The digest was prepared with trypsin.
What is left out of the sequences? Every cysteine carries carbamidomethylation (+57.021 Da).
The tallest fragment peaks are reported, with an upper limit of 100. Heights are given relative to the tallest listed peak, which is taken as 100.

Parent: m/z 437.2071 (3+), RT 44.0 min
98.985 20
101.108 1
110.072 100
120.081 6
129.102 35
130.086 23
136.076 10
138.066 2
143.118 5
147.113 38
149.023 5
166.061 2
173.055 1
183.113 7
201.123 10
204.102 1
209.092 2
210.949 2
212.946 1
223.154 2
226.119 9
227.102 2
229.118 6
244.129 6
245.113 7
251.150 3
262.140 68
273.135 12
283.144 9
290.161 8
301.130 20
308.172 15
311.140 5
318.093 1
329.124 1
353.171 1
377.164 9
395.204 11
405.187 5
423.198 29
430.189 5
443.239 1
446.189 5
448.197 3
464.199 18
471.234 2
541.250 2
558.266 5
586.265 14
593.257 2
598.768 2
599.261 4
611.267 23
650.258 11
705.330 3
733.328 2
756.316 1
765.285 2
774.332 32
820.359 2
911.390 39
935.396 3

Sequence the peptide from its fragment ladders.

Precursor at m/z 437.2071 and 3+, hence neutral mass 1308.599 Da.

y series, C-terminal residue first, counted from water plus a proton (19.018):
y1 147.113: +128.095 = K
y2 262.140: +115.027 = D
y3 377.164: +115.024 = D
y4 464.199: +87.035 = S
y5 611.267: +147.068 = F
y6 774.332: +163.065 = Y
y7 911.390: +137.058 = H
From the last y ion to the intact peptide (MH+): 398.22 = a stretch that the mass alone does not identify

Combined: [398.22]HYFSDDK. These steps give only the mass of each gap.

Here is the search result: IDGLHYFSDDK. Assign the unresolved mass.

Gap 398.22 -> IDGL (398.217)
Total: 1308.599 Da calculated, 1308.599 Da from the precursor.

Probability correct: 0.99
Ion assignments:
m/z 101.108: K immonium
m/z 110.072: H immonium
m/z 120.081: F immonium
m/z 129.102: y1-H2O+
m/z 130.086: y1-NH3+
m/z 136.076: Y immonium
m/z 147.113: y1+
m/z 173.055: DG internal
m/z 201.123: a2+
m/z 223.154: LH-CO internal
m/z 229.118: b2+
m/z 244.129: y2-H2O+
m/z 245.113: y2-NH3+
m/z 251.150: LH internal
m/z 262.140: y2+
m/z 273.135: HY-CO internal
m/z 283.144: YF-CO internal
m/z 301.130: HY internal
m/z 308.172: GLH internal
m/z 311.140: YF internal
m/z 318.093: SDD internal
m/z 377.164: y3+
m/z 423.198: DGLH internal
m/z 446.189: y4-H2O+
m/z 448.197: HYF internal
m/z 464.199: y4+
m/z 471.234: GLHY internal
m/z 541.250: y9++
m/z 593.257: y5-H2O+
m/z 598.768: y10++
m/z 611.267: y5+
m/z 756.316: y6-H2O+
m/z 774.332: y6+
m/z 911.390: y7+